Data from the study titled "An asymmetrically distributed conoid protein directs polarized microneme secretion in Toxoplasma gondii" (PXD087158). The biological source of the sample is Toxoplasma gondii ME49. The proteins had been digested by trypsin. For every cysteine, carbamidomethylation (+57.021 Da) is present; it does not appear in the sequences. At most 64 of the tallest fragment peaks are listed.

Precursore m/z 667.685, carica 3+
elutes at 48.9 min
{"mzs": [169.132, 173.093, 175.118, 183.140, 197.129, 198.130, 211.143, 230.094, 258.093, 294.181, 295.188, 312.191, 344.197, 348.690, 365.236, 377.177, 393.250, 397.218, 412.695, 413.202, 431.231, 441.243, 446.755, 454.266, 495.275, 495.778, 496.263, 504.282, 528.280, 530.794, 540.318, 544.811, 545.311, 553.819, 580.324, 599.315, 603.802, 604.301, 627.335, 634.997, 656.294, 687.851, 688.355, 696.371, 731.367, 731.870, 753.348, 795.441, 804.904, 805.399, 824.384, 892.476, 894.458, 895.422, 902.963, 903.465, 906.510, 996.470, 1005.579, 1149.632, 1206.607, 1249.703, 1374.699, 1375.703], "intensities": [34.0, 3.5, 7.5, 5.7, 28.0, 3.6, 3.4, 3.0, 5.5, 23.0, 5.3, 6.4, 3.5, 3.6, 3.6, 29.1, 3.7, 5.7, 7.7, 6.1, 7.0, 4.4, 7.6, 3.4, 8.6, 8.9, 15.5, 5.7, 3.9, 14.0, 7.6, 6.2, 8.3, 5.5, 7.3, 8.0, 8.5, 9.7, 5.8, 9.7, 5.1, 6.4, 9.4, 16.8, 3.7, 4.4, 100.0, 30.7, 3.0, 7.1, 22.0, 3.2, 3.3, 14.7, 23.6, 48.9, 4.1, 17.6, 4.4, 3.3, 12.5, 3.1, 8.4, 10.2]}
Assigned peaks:
mz,ion
175.12,y(1)
496.26,y(4)
656.29,y(5)
753.35,y(6)
377.18,y(6)++
824.38,y(7)
412.70,y(7)++
895.42,y(8)
996.47,y(9)
1206.61,y(11)
603.80,y(11)++
1374.70,y(13)
687.85,y(13)++
731.37,y(14)++
804.90,y(15)++
902.96,y(17)++
197.13,b(2)
294.18,b(3)
393.25,b(4)
540.32,b(5)
795.44,b(8)
1005.58,b(10)
894.46,y(17)-NH3++
169.13,a(2)
173.09,internal-TA
211.14,internal-PI
230.09,internal-PC-CO
258.09,internal-PC
312.19,internal-PIT
344.20,internal-PVF
431.23,internal-PVFS
454.27,internal-PITAA
528.28,internal-PPVFS
599.32,internal-PVFSPA
198.13,b(2) 13C
604.30,y(11)++ 13C
688.36,y(13)++ 13C
731.87,y(14)++ 13C
903.47,y(17)++ 13C
1375.70,y(13) 13C
Best hit: VPPVFSPAPITAAPCPSHR (very strong)
Monoisotopic mass: 2000.0302 Da | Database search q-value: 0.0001 | Protein match: G protein gamma domain-containing protein (TGME49_252880, S8FDT0) | Taxon: Toxoplasma gondii | Measured neutral mass: 2000.033 Da | Order not shown by the fragments: V1-P2, P7-A8, P9-I10, P16-H18